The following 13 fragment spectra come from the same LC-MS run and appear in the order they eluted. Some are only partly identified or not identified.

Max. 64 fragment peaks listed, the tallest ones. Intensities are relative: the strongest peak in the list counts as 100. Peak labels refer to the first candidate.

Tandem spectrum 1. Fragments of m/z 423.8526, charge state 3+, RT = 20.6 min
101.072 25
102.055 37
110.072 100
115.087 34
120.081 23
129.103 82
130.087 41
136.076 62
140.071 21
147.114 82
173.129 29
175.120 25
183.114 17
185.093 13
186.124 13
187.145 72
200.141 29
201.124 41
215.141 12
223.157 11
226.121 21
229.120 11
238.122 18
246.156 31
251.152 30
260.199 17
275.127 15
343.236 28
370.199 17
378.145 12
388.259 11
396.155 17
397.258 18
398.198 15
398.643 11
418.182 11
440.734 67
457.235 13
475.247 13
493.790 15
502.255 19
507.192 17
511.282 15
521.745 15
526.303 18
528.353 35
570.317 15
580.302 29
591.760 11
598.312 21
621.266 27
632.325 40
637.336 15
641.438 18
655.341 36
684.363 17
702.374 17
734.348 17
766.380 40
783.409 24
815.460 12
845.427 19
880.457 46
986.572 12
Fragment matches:
246.16: y(2)
101.07: immonium Q
175.12: y(1)
457.24: y(4)-NH3
418.18: prec-NH3^3
591.76: y(10)^2
229.12: y(4)-NH3^2
Ranked matches:
- SGLDQEQLDAR, carrying a calcium ion in place of two protons (+37.947 Da) at an undetermined site, 25%

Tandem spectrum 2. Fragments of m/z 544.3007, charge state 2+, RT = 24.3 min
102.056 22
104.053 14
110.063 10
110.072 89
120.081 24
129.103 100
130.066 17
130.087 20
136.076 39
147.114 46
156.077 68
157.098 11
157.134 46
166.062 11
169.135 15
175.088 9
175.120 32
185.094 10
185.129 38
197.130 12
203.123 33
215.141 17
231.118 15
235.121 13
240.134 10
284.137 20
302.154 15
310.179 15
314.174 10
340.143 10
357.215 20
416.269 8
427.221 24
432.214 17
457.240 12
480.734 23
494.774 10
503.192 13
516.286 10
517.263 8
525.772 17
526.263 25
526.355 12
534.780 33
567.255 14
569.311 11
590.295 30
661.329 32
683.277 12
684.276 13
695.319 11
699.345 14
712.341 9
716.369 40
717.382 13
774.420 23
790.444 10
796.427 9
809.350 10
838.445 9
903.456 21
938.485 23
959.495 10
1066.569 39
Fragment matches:
110.07: immonium H
156.08: y(1)
136.08: immonium Y
284.14: y(3)
569.31: y(6)
959.50: y(9)
796.43: y(8)
Ranked matches:
- KYNLTAIGAH, 80%

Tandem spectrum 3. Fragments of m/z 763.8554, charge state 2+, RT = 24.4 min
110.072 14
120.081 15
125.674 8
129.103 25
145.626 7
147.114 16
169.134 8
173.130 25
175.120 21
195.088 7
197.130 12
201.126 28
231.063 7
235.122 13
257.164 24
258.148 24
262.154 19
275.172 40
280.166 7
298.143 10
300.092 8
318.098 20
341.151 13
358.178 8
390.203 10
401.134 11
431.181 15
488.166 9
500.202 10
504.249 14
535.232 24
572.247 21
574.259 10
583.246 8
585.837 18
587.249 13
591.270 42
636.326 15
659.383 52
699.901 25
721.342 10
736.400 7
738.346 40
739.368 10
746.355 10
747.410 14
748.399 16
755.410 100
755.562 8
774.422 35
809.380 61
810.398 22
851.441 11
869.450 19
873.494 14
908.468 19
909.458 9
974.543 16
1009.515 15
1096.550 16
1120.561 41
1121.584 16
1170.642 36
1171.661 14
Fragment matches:
809.38: y(7)
591.27: y(5)
275.17: y(2)
738.35: y(6)
201.13: b(2)
129.10: y(1)-H2O
173.13: a(2)
257.16: y(2)-H2O
258.15: y(2)-NH3
318.10: int(SDD)
908.47: y(8)
147.11: y(1)
1096.55: y(10)
1009.52: y(9)
431.18: b(4)
120.08: immonium F
504.25: y(4)
574.26: y(5)-NH3
298.14: b(3)-H2O
390.20: y(3)
500.20: b(5)-H2O
Ranked matches:
- LSDDSTVAFSNN(deam)QK, 99%
Precursor error: +4.3 ppm
From protein: Large ribosomal subunit protein mL46 (MRPL17, P36528)

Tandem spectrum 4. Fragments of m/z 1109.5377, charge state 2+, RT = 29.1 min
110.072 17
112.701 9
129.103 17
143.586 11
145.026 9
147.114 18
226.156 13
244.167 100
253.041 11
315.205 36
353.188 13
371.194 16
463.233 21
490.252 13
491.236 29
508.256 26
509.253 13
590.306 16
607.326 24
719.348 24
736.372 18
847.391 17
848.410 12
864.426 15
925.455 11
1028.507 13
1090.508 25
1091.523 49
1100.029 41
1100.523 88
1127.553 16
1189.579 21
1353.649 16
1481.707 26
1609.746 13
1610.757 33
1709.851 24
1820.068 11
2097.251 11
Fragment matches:
244.17: y(2)
1100.52: prec-NH3^2 M+1
1100.03: prec-NH3^2
315.21: y(3)
1610.76: y(16) M+1
508.26: b(4)
1090.51: y(11)
607.33: b(5)
719.35: b(6)-NH3
1189.58: y(12)
147.11: y(1)
736.37: b(6)
110.07: immonium H
129.10: y(1)-H2O
371.19: b(3)
864.43: b(8)
1609.75: y(16)
353.19: b(3)-H2O
226.16: y(2)-H2O
Ranked matches:
- QELHVEGAYVGDSSNDTVAPK isolated at M+2, 99%
From protein: Altered inheritance of mitochondria protein 24, mitochondrial (AIM24, P47127)

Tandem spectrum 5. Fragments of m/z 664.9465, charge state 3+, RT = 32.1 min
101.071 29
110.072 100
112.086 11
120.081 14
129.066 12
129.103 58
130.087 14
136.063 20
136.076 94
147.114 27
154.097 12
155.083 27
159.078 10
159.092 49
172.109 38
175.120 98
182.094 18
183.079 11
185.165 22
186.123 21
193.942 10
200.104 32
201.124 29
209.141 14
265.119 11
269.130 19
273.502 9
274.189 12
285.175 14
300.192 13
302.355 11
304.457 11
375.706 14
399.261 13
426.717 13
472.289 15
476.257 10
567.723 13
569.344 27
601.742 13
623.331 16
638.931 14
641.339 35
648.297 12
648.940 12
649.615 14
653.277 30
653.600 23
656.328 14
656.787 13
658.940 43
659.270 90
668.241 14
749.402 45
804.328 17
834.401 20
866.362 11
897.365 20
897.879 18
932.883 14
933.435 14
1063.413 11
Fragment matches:
110.07: immonium H
175.12: y(1)
136.08: immonium Y
659.27: prec-NH3^3
159.09: immonium W
658.94: prec-H2O^3
172.11: a(2)
641.34: y(5)
200.10: b(2)
101.07: a(1)
201.12: int(VT)
897.37: y(15)^2
182.09: b(2)-H2O
804.33: y(14)^2
623.33: y(5)-H2O
932.88: y(16)^2
129.07: int(GA)
183.08: b(2)-NH3
112.09: immonium R-NH3
Ranked matches:
- QAWAYYSSGANDEVTHR plus a calcium ion in place of two protons (+37.947 Da), site not determined, 40%

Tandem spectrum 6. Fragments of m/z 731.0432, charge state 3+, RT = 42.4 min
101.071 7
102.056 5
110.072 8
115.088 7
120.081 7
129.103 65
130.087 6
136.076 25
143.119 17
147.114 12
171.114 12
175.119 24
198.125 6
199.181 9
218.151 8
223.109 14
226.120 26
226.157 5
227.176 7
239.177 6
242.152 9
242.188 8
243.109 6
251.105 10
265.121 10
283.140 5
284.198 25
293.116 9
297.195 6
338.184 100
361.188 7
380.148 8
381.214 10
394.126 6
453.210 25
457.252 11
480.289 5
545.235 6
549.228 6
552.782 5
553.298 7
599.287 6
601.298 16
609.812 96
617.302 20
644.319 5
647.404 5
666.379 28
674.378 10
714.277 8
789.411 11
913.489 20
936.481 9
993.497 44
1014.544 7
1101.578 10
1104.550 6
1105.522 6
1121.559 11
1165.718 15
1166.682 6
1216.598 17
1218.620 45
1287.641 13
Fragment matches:
129.10: y(1)-H2O
136.08: immonium Y
284.20: b(3)
913.49: y(8)
1216.60: y(11)
143.12: a(2)
1287.64: y(12)
147.11: y(1)
171.11: b(2)
457.25: y(8)^2
381.21: y(3)
1101.58: y(10)
218.15: y(2)
380.15: int(SYE)
110.07: immonium H
1014.54: y(9)
101.07: immonium Q
130.09: y(1)-NH3
102.06: immonium E
644.32: y(12)^2
480.29: y(4)
Ranked matches:
- GLILQSYEAN(deam)STPAQHVYAK, 99%
Precursor error: +5.5 ppm
From protein: NAD-dependent malic enzyme, mitochondrial (MAE1, P36013)

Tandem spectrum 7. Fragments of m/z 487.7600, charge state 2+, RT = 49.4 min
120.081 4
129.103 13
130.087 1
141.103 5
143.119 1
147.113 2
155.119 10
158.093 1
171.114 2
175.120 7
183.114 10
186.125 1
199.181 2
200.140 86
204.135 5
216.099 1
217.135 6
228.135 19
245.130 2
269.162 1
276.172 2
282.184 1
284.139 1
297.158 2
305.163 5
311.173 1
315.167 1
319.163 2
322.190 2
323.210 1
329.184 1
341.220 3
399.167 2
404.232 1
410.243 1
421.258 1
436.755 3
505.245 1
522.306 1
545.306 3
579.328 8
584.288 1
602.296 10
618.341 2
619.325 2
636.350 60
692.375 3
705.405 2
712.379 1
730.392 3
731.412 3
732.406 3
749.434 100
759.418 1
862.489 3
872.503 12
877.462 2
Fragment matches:
129.10: y(1)-H2O
602.30: y(5)
217.14: a(2)
204.14: y(2)
120.08: immonium F
730.39: y(6)
877.46: y(7)
245.13: b(2)
319.16: y(3)
147.11: y(1)
505.25: y(4)
584.29: y(5)-H2O
712.38: y(6)-H2O
130.09: y(1)-NH3
186.13: y(2)-H2O
Ranked matches:
- PFKPWDGK, 90%
Precursor error: +3.4 ppm
From protein: Aconitate hydratase, mitochondrial (ACO1, P19414)

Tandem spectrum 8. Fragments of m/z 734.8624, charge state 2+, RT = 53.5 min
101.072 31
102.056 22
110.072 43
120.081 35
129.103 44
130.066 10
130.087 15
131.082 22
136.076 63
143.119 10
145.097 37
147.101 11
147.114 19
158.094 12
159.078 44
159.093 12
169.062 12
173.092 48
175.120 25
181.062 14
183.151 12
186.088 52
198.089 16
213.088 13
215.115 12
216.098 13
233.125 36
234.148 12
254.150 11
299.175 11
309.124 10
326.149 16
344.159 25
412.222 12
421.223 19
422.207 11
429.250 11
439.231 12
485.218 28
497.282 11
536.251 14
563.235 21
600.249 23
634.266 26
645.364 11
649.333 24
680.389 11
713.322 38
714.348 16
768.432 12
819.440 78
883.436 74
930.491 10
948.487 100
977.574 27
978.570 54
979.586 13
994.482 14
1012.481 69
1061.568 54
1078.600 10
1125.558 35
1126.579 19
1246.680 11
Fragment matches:
948.49: y(8)-CH4SO
819.44: y(7)-CH4SO
883.44: y(7)
1012.48: y(8)
136.08: immonium Y
1061.57: y(9)-CH4SO
159.08: b(2)
713.32: y(5)
1125.56: y(9)
101.07: immonium Q
485.22: y(3)
344.16: b(4)
175.12: y(1)
649.33: y(5)-CH4SO
600.25: y(4)
131.08: a(2)
102.06: immonium E
421.22: y(3)-CH4SO
198.09: b(3)-H2O
326.15: b(4)-H2O
994.48: y(8)-H2O
536.25: y(4)-CH4SO
216.10: b(3)
158.09: y(1)-NH3
439.23: b(5)-H2O
299.18: int(GQI)
Ranked matches:
- GTGQIEGLLDYM(ox)R, 99%
Precursor error: +5.1 ppm
From protein: Cytochrome b-c1 complex subunit 1, mitochondrial (COR1, P07256)

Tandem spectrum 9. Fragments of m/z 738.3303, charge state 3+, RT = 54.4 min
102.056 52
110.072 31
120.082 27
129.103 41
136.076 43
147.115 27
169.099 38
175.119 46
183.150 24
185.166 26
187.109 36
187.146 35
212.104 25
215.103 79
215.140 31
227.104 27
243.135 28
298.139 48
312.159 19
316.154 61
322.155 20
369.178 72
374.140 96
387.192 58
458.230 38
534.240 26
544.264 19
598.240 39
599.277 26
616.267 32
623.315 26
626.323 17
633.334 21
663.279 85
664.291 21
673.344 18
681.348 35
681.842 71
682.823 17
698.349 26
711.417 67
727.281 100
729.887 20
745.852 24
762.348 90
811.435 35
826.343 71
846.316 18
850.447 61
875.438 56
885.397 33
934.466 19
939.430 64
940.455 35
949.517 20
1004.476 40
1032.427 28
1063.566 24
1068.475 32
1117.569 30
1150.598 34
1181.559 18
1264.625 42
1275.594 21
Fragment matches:
727.28: y(5)
374.14: int(PEM(ox))
215.10: b(2)
826.34: y(6)
939.43: y(7)
316.15: b(3)
102.06: immonium E
298.14: b(3)-H2O
175.12: y(1)
598.24: y(4)
187.11: a(2)
885.40: b(8)
616.27: int(PEM(ox)LE)
1068.48: y(8)
1032.43: b(9)
544.26: b(5)
1181.56: y(9)
Ranked matches:
- VDTIDDPEM(ox)LELVEMEM(diox)R, 45%
- VDTIDDPEM(ox)LELVEM(diox)EMR, 45%
Same sequence; the site is what is uncertain.
From protein: Elongation factor Tu, mitochondrial (TUF1, P02992)

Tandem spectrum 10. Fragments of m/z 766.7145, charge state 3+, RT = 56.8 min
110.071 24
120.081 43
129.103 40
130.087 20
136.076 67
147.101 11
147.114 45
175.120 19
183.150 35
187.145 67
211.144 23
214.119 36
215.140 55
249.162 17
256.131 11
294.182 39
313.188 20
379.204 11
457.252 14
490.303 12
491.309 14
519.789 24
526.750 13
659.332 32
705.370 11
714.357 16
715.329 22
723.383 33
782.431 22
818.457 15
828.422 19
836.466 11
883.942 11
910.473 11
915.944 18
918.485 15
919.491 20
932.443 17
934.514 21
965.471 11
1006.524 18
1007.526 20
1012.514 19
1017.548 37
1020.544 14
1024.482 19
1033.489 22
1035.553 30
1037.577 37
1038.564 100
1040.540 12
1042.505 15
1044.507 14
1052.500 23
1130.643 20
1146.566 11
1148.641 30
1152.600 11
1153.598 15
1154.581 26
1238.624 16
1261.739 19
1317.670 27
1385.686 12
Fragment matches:
147.11: y(1)
129.10: y(1)-H2O
110.07: immonium H
1052.50: b(9)
1033.49: y(9)
130.09: y(1)-NH3
932.44: y(8)
526.75: b(9)^2
1146.57: y(10)
Ranked matches:
- M(ox)PHTLNLDNVLTLENNEADK isolated at M+1, 75%

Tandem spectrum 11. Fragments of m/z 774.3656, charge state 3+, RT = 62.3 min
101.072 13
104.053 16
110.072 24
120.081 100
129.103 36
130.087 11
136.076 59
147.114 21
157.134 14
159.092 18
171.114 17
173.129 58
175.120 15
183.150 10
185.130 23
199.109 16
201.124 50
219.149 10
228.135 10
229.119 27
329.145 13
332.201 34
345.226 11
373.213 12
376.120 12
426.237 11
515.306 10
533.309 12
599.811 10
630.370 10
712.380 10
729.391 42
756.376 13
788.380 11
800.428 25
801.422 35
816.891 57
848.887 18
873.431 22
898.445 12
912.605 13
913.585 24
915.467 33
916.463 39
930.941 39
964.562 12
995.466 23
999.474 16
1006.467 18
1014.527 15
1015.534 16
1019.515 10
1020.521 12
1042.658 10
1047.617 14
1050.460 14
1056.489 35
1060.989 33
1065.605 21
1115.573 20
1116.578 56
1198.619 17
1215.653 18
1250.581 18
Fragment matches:
136.08: immonium Y
173.13: a(2)
816.89: y(17)^2
201.12: b(2)
930.94: y(19)^2
1060.99: y(21)^2
995.47: y(20)^2
873.43: y(18)^2
104.05: immonium M
175.12: y(1)
101.07: immonium Q
376.12: int(MED)
345.23: y(3)
788.38: y(16)^2
228.14: int(IGG)
Ranked matches:
- SLMEDIGGSVGAYSSSQGVEGIR and a sodium ion in place of a proton (+21.982 Da), position not fixed by the fragments, 40%

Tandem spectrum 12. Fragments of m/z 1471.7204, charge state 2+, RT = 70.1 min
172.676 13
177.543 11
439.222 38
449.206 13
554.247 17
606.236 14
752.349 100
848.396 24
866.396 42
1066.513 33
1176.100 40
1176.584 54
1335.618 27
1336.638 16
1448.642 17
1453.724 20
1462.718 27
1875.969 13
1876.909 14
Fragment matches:
752.35: y(6)
866.40: y(7)
1176.10: y(20)^2
439.22: y(3)
1066.51: y(9)
1462.72: prec-NH3^2
1335.62: b(11)
848.40: b(7)
554.25: y(4)
Ranked matches:
- FQAEDTRPQFDLLQSVSINPTDYEK isolated at M+1, 85%
From protein: Meiotic sister-chromatid recombination protein 6, mitochondrial (MSC6, Q08818)

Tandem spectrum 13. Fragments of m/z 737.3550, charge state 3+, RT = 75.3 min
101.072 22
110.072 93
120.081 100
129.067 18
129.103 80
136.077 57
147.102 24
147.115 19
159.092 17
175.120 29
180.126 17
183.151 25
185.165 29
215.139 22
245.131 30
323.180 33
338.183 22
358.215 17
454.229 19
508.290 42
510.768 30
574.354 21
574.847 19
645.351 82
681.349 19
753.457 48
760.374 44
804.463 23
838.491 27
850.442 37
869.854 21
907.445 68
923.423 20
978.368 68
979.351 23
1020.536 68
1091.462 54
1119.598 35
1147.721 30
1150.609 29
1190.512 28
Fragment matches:
120.08: immonium F
110.07: immonium H
645.35: y(5)
907.45: y(7)
1020.54: y(8)
978.37: b(8)
136.08: immonium Y
1091.46: b(9)
760.37: y(6)
508.29: y(4)
1119.60: y(9)
323.18: y(5)^2
510.77: y(8)^2
175.12: y(1)
1190.51: b(10)
338.18: y(2)
454.23: y(7)^2
Ranked matches:
- DN(deam)GYHNFEIVLFDHGLYR, 85%
- DNGYHN(deam)FEIVLFDHGLYR, 5%
Same sequence; the site is what is uncertain.
Precursor error: +9.2 ppm
From protein: ABC1 family protein MCP2 (MCP2, Q06567)

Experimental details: The sample was prepared from Saccharomyces cerevisiae. The study screens AMPylated (and phosphorylated) proteins in yeast mitochondria from wild-type cells and cells lacking the SelO-family AMPylase Fmp40. Percoll-purified mitochondria from both strains were analysed label-free, alongside Trx3-myc pull-downs from both backgrounds. A role for Atp16 serine 29 modification in ATP synthase coupling was then tested with point mutants. Conditions of this sample: material: mitochondria; genotype: fmp40 deletion; method: Orbitrap Exploris 480, DDA positive mode. Cleavage enzyme: trypsin. Fragmentation was done with HCD.